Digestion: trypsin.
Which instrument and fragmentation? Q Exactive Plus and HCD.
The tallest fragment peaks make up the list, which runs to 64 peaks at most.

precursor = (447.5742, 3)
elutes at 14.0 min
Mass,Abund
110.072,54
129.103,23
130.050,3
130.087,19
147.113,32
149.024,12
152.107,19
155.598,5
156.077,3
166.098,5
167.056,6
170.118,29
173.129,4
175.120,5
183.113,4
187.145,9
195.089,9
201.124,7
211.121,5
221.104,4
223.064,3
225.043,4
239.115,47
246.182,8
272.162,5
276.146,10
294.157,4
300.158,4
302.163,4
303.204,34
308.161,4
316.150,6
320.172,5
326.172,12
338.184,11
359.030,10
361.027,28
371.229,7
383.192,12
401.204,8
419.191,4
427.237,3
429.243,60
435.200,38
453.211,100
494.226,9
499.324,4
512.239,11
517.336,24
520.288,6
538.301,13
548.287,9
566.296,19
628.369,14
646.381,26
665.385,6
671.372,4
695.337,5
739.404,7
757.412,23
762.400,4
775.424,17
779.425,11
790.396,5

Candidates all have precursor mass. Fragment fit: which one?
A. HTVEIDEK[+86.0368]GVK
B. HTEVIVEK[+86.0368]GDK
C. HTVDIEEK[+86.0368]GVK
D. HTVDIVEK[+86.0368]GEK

It is C, HTVDIEEK[+86.0368]GVK. Totals of matched b and y ions: 9 for A, 2 for B, 12 for C and 6 for D.

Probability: 0.90
Annotated peaks:
453.211: b4
110.072: immonium H
239.115: b2
435.200: b4-H2O
303.204: y3
147.113: y1
646.381: y5
517.336: y4
129.103: y1-H2O
757.412: y6-H2O
566.296: b5
130.087: y1-NH3
152.107: y3²⁺
775.424: y6
628.369: y5-H2O
538.301: a5
383.192: int EK[+86.0368]G-H2O
338.184: b3
548.287: b5-H2O
246.182: y2
401.204: int EK[+86.0368]G
371.229: int K[+86.0368]GV
201.124: int TV
316.150: int TVD
211.121: a2
320.172: b3-H2O
695.337: b6
272.162: int K[+86.0368]G
173.129: int TV-CO
183.113: int TV-H2O
221.104: b2-H2O
499.324: y4-H2O